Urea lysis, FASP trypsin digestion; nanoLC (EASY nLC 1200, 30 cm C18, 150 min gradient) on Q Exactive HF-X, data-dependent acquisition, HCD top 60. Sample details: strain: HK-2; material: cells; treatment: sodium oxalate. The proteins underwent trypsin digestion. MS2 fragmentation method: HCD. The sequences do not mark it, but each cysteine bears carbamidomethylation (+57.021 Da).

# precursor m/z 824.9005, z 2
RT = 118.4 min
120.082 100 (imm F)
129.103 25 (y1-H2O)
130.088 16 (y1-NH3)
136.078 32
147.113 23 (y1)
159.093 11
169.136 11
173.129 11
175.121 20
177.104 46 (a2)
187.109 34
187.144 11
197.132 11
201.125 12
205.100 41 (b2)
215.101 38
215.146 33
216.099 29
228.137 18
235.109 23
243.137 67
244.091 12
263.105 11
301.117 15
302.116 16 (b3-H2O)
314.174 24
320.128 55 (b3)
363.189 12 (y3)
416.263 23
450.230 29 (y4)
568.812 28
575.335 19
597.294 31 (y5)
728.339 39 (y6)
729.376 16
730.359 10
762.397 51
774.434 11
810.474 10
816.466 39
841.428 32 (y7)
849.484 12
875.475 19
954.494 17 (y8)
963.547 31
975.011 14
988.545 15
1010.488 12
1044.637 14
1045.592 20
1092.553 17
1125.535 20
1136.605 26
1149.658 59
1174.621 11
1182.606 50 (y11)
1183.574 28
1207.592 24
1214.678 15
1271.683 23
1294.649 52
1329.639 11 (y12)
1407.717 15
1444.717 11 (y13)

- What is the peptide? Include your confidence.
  {"GFDFGGNIIMFSTDK": "99%"}

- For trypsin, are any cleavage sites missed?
  Missed cleavages: none.

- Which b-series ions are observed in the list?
  b2 and b3.

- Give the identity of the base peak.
  m/z 120.082 is identified as imm F, representing the immonium ion of phenylalanine.